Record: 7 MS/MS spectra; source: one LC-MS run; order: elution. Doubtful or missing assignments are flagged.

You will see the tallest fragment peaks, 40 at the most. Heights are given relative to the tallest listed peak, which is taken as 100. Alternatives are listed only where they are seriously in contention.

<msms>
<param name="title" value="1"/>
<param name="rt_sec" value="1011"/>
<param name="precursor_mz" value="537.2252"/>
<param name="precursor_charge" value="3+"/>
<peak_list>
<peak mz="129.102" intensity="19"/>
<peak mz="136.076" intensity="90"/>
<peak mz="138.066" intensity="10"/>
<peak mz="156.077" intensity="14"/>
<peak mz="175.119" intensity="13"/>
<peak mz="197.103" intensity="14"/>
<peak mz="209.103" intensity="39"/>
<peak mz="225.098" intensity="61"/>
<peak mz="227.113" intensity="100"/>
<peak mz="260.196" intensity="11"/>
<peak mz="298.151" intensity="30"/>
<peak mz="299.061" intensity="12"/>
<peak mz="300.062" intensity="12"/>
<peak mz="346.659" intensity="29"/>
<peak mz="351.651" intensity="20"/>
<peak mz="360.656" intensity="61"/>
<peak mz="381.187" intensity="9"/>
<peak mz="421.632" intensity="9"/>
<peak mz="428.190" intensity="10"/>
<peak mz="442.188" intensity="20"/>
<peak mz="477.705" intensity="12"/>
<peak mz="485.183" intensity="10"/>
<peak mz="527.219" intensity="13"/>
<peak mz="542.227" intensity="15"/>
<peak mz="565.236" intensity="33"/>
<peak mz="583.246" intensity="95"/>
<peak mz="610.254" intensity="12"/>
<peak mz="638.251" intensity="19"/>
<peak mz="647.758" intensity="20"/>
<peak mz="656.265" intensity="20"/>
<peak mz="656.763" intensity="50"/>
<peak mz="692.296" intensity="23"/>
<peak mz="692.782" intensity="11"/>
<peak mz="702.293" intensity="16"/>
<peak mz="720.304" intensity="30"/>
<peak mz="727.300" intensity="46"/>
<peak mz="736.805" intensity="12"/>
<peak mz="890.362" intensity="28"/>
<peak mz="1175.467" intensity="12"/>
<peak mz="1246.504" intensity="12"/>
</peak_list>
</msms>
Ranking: {"HSGVSDHYAENDAHA": "confident, 99%"}
Cleavage: one end was not made by the enzyme
Assigned peaks: 227.113 = y2 | 298.151 = y3 | 527.219 = y5 | 656.265 = y6 | 727.300 = y7 | 890.362 = y8 | 736.805 = y14²⁺ | 225.098 = b2 | 381.187 = b4 | 583.246 = b6 | 720.304 = b7 | 360.656 = b7²⁺ | 442.188 = b8²⁺ | 477.705 = b9²⁺ | 542.227 = b10²⁺ | 656.763 = b12²⁺ | 209.103 = y2-H2O | 638.251 = y6-H2O | 565.236 = b6-H2O | 702.293 = b7-H2O | 351.651 = b7-H2O²⁺ | 647.758 = b12-H2O²⁺ | 197.103 = a2 | 136.076 = imm. Y

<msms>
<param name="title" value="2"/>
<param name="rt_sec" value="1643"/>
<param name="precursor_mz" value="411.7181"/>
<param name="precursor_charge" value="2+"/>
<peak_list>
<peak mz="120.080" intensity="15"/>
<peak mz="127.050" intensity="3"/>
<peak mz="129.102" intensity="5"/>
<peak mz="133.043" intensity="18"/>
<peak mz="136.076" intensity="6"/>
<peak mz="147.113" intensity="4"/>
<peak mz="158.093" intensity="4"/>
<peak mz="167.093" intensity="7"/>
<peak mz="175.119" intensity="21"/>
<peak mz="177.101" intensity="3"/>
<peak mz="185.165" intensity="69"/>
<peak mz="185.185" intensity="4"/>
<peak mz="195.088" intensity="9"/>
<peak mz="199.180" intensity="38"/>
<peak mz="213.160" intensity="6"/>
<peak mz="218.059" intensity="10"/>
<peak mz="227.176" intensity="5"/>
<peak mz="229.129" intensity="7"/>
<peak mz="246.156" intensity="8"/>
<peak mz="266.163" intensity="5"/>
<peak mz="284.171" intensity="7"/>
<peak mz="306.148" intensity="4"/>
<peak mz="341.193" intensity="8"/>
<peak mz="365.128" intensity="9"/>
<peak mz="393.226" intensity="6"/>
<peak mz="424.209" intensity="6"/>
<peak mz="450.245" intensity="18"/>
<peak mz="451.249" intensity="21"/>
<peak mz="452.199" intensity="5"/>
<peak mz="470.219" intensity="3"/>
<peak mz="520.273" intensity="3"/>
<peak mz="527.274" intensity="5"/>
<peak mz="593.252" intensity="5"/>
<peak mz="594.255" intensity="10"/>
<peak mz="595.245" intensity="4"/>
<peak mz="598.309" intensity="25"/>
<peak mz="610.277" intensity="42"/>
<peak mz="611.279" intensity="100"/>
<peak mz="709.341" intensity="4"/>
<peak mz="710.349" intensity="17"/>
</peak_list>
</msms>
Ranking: {"LVC[Carbamidomethyl]GFAR": "confident, 99%"}
Cleavage: one end was not made by the enzyme
Assigned peaks: 175.119 = y1 | 246.156 = y2 | 393.226 = y3 | 450.245 = y4 | 610.277 = y5 | 709.341 = y6 | 213.160 = b2 | 158.093 = y1-NH3 | 229.129 = y2-NH3 | 593.252 = y5-NH3 | 185.165 = a2 | 365.128 = int(C[Carbamidomethyl]GF) | 120.080 = imm. F | 133.043 = imm. C(cam)

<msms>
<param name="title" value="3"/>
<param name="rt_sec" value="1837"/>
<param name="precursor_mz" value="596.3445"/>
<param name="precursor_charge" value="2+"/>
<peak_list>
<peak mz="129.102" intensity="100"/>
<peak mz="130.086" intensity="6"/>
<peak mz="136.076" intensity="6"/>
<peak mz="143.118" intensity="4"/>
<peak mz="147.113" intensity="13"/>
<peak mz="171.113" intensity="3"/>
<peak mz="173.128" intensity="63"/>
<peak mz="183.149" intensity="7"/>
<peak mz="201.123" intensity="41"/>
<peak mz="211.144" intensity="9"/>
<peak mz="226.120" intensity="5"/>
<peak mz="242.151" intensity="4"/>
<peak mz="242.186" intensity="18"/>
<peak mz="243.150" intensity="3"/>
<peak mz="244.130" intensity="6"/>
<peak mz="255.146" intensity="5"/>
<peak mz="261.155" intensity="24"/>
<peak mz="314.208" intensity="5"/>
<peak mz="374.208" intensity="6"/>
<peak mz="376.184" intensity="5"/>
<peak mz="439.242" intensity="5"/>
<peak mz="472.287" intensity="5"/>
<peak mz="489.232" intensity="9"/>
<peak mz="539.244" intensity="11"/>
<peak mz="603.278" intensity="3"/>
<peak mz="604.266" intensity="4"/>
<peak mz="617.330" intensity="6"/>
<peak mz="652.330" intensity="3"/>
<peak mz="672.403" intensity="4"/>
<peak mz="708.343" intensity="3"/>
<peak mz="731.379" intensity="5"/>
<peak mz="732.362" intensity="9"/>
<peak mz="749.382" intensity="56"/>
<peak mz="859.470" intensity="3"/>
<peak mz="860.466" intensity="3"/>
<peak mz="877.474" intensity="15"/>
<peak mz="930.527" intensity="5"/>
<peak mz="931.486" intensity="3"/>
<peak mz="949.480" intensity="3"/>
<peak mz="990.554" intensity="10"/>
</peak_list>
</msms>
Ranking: {"SIIKPIYDNK as its M+1 isotope": "confident, 99%"}
Assigned peaks: 147.113 = y1 | 261.155 = y2 | 376.184 = y3 | 539.244 = y4 | 652.330 = y5 | 749.382 = y6 | 877.474 = y7 | 439.242 = y7²⁺ | 990.554 = y8 | 201.123 = b2 | 314.208 = b3 | 930.527 = b8 | 129.102 = y1-H2O | 130.086 = y1-NH3 | 244.130 = y2-NH3 | 732.362 = y6-NH3 | 859.470 = y7-H2O | 173.128 = a2 | 183.149 = int(PI-CO) | 211.144 = int(PI) | 242.186 = int(IK) | 374.208 = int(PIY) | 489.232 = int(PIYD) | 603.278 = int(PIYDN) | 136.076 = imm. Y | 860.466 = y7-H2O iso1

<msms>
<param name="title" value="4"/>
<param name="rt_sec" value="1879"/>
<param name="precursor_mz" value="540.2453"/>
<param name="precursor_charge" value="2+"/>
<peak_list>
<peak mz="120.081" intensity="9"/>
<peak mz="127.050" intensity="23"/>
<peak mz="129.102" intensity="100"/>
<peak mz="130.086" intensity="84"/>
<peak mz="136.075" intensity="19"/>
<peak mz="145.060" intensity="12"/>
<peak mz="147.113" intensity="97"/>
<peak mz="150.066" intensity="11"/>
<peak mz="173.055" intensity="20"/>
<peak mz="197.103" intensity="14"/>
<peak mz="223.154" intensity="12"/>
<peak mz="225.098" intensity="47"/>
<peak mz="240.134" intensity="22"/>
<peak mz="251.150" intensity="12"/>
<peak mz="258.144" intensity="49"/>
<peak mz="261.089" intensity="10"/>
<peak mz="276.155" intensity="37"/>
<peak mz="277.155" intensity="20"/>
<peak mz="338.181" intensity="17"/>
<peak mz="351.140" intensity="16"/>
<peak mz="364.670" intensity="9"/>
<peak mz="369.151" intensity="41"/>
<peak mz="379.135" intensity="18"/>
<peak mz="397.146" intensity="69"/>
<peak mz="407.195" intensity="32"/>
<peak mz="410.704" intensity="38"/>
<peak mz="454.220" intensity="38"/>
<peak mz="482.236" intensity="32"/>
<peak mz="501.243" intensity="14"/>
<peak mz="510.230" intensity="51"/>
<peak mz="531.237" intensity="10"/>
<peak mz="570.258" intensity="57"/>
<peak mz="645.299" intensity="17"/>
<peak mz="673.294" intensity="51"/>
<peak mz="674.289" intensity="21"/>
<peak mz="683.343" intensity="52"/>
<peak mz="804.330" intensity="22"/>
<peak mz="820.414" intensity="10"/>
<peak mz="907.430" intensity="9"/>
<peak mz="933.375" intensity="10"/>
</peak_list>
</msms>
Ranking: {"GDSHIYMEK": "confident, 99%"}
Cleavage: one end was not made by the enzyme
Assigned peaks: 147.113 = y1 | 276.155 = y2 | 407.195 = y3 | 570.258 = y4 | 683.343 = y5 | 410.704 = y6²⁺ | 907.430 = y7 | 454.220 = y7²⁺ | 173.055 = b2 | 397.146 = b4 | 510.230 = b5 | 673.294 = b6 | 804.330 = b7 | 933.375 = b8 | 129.102 = y1-H2O | 130.086 = y1-NH3 | 258.144 = y2-H2O | 379.135 = b4-H2O | 145.060 = a2 | 369.151 = a4 | 482.236 = a5 | 645.299 = a6 | 531.237 = precursor-H2O²⁺ | 197.103 = int(SH-CO) | 223.154 = int(HI-CO) | 225.098 = int(SH) | 251.150 = int(HI) | 261.089 = int(ME) | 277.155 = int(IY) | 338.181 = int(SHI) | 501.243 = int(SHIY) | 136.075 = imm. Y

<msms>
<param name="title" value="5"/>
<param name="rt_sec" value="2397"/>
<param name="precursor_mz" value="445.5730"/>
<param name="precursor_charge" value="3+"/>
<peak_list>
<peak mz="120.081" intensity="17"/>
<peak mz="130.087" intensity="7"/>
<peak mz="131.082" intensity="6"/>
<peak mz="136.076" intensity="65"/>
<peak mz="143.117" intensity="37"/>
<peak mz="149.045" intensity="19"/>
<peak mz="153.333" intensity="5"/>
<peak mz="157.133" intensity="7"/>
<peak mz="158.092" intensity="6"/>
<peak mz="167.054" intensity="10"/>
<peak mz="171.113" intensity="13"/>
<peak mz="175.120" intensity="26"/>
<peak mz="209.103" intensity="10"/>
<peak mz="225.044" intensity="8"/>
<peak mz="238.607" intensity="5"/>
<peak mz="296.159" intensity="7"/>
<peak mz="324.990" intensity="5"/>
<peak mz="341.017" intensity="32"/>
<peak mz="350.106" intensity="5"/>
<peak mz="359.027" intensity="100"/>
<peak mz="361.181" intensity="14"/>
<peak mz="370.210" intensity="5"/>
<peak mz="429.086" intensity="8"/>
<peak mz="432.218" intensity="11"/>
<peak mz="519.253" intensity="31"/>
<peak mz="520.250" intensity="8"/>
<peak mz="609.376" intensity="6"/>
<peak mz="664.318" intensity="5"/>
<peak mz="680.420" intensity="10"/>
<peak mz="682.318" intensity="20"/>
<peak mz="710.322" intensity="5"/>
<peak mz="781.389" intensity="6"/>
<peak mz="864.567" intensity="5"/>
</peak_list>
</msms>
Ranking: {"GIQAIAVYSAADR": "confident, 99%"}
Cleavage: one end was not made by the enzyme
Assigned peaks: 175.120 = y1 | 361.181 = y3 | 432.218 = y4 | 519.253 = y5 | 682.318 = y6 | 781.389 = y7 | 171.113 = b2 | 370.210 = b4 | 158.092 = y1-NH3 | 143.117 = a2 | 136.076 = imm. Y

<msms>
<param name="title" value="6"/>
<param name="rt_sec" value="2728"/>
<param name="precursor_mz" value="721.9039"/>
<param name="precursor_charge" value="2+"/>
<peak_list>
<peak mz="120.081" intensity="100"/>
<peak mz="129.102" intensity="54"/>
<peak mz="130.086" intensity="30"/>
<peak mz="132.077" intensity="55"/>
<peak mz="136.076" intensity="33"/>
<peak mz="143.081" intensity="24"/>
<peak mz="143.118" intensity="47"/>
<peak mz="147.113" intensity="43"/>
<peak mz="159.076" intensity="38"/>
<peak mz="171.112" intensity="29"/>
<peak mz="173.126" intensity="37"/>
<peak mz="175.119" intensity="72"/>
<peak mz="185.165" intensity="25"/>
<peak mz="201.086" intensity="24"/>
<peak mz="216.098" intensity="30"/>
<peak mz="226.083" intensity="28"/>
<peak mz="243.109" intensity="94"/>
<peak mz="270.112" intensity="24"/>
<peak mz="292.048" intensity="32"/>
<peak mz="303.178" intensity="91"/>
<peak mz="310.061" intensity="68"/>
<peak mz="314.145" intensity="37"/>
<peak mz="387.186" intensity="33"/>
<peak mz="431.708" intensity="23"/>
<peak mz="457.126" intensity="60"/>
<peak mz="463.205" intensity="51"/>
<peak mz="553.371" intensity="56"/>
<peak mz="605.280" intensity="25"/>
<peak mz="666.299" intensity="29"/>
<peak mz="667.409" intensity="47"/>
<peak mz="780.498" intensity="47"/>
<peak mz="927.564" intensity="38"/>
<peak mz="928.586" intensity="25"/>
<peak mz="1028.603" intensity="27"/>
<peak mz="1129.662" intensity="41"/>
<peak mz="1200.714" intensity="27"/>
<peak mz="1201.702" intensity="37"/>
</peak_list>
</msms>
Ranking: {"NQATTFLGGPPLVK": "leaning, 75%"}
Assigned peaks: 147.113 = y1 | 553.371 = y5 | 667.409 = y7 | 780.498 = y8 | 927.564 = y9 | 1129.662 = y11 | 243.109 = b2 | 314.145 = b3 | 129.102 = y1-H2O | 130.086 = y1-NH3 | 226.083 = b2-NH3 | 120.081 = imm. F

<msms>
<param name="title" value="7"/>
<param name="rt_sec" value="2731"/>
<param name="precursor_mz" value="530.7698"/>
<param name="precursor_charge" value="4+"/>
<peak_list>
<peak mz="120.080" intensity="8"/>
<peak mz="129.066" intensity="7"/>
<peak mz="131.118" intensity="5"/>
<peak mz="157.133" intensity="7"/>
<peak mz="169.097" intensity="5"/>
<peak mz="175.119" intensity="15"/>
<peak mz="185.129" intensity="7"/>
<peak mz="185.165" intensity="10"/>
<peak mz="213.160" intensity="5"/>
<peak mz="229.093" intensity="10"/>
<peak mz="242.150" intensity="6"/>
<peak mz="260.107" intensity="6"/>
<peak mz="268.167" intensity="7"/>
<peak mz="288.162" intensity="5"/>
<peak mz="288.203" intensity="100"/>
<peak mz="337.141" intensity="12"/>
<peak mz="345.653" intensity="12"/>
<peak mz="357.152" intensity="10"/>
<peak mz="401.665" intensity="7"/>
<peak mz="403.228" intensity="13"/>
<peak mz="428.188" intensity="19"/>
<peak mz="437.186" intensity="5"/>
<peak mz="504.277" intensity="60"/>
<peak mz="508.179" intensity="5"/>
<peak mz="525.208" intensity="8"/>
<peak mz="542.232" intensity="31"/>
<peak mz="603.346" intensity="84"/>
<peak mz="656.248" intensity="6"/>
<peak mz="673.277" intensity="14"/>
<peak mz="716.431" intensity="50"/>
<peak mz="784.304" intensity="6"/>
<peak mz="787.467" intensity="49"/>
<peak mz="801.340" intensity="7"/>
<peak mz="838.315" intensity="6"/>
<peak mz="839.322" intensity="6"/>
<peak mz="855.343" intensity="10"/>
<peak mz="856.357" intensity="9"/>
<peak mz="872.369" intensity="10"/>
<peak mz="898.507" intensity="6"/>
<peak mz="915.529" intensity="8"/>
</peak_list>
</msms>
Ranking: {"QEFKNNQANMQALVTDLR": "fairly confident, 90%"}
Cleavage: one end was not made by the enzyme
Assigned peaks: 175.119 = y1 | 288.203 = y2 | 403.228 = y3 | 504.277 = y4 | 603.346 = y5 | 716.431 = y6 | 787.467 = y7 | 915.529 = y8 | 898.507 = y8-NH3 | 157.133 = int(AL-CO) | 185.129 = int(AL) | 185.165 = int(LV-CO) | 213.160 = int(LV) | 229.093 = int(NN) | 260.107 = int(MQ) | 357.152 = int(NNQ) | 428.188 = int(NNQA) | 120.080 = imm. F

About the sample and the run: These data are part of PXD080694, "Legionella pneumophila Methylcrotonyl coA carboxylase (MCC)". The study covers Legionella pneumophila subsp. pneumophila and Legionella pneumophila subsp. pneumophila str. Philadelphia 1. Experimental condition: strain: Philadelphia 1 (ATCC 33152); extract: StrepXT affinity purification, SDS-PAGE gel band. The protease here was trypsin. Acquisition instrument: Orbitrap Exploris 240.